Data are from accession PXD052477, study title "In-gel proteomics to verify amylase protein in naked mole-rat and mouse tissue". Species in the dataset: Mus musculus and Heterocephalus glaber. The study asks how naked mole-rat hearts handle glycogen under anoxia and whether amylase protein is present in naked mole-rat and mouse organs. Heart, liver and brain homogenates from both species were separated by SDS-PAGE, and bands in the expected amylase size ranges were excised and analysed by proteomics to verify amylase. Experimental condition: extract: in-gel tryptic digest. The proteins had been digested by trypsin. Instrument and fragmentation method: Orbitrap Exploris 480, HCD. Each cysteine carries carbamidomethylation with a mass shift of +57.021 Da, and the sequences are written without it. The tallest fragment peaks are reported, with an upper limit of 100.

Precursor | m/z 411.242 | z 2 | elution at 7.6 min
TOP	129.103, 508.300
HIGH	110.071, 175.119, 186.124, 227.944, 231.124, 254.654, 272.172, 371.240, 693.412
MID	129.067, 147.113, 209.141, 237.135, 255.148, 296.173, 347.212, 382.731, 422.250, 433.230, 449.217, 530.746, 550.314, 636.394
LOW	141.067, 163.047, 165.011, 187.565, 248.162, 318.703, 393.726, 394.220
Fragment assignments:
- H immonium, 110.071
- b2, 129.067
- y1, 175.119
- int(GK), 186.124
- int(HV-CO), 209.141
- int(HV), 237.135
- y4++, 254.654
- y2-NH3, 255.148
- y2, 272.172
- b4-H2O, 296.173
- y5++, 318.703
- y6++, 347.212
- y3, 371.240
- y7++, 382.731
- int(AGKH), 394.220
- int(GKHV), 422.250
- b5-H2O, 433.230
- y4, 508.300
- b6, 550.314
- y5, 636.394
- y6, 693.412
Proposed peptides:
1. GAGKHVPR 0.99
Mods: none
Elemental formula: C35H60N14O9
Calculated monoisotopic mass: 820.4668 Da
Share of listed intensity explained: 75%
Backbone bonds with an ion: 7 of 7
Specificity: one end was not made by the enzyme